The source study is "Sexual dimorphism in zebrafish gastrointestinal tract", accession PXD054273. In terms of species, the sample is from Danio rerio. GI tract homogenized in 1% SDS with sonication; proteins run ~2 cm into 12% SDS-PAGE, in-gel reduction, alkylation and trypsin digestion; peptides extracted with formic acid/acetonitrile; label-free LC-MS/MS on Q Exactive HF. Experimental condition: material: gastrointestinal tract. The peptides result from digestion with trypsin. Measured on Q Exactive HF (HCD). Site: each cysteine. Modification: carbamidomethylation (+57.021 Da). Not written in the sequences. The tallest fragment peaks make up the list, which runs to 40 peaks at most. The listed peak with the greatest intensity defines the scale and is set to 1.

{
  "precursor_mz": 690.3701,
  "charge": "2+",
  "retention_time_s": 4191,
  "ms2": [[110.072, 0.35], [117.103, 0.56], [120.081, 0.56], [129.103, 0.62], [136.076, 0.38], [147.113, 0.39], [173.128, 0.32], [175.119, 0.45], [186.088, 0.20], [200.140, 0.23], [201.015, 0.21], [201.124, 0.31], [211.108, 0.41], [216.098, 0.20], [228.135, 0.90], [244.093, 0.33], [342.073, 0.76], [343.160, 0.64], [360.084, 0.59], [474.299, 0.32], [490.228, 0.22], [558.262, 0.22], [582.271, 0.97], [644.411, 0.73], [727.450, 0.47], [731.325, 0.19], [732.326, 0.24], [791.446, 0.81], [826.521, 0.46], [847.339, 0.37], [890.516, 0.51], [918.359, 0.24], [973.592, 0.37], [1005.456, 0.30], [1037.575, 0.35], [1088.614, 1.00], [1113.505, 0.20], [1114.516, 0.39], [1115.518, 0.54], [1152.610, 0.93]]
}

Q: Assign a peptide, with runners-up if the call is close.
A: VQDFVM(ox)GLSLVR 99%

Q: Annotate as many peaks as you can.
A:
120.08	immonium F
175.12	y1
200.14	a2
211.11	b2-NH3
228.14	b2
343.16	b3
474.30	y4
490.23	b4
644.41	y6
727.45	y7-CH4SO
791.45	y7
826.52	y8-CH4SO
890.52	y8
1037.58	y9
1088.61	y10-CH4SO
1152.61	y10